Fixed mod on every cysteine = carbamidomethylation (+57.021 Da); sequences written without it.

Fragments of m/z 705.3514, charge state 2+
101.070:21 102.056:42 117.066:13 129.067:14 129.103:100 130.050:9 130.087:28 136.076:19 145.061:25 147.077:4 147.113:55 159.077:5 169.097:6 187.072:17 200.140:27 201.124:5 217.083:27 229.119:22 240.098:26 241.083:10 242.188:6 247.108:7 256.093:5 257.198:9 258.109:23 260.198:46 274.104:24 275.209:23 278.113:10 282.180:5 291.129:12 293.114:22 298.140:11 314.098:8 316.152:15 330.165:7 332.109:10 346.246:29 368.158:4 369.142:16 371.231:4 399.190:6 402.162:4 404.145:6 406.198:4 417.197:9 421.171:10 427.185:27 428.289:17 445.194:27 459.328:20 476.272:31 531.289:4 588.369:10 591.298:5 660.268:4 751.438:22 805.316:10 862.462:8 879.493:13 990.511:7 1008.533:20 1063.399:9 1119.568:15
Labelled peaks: 101.070 imm Q | 102.056 imm E | 117.066 a2 | 129.103 y1-H2O | 130.087 y1-NH3 | 136.076 imm Y | 145.061 b2 | 147.113 y1 | 256.093 b3-H2O | 257.198 y2-H2O | 274.104 b3 | 275.209 y2 | 346.246 y3 | 402.162 b4 | 406.198 internal YEI | 421.171 internal EQY | 459.328 y4 | 588.369 y5 | 751.438 y6 | 862.462 y7-NH3 | 879.493 y7 | 1008.533 y8 | 1119.568 y9-NH3
Match: SGEQEQYEIAKK, secure, 99%
PTMs: none
Formula: C60H96N16O23
Precursor mass error: +3.4 ppm
Cleavages seen: 10 of 11
Protein match: Peptidase S9 prolyl oligopeptidase catalytic domain-containing protein (HMPREF9195_01366, A0AA87NQJ8)

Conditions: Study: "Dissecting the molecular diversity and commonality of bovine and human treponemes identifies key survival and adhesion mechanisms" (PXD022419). Experimental condition: material: cell pellet. The sample was digested using trypsin. The mass spectrometer used for acquisition was Q Exactive.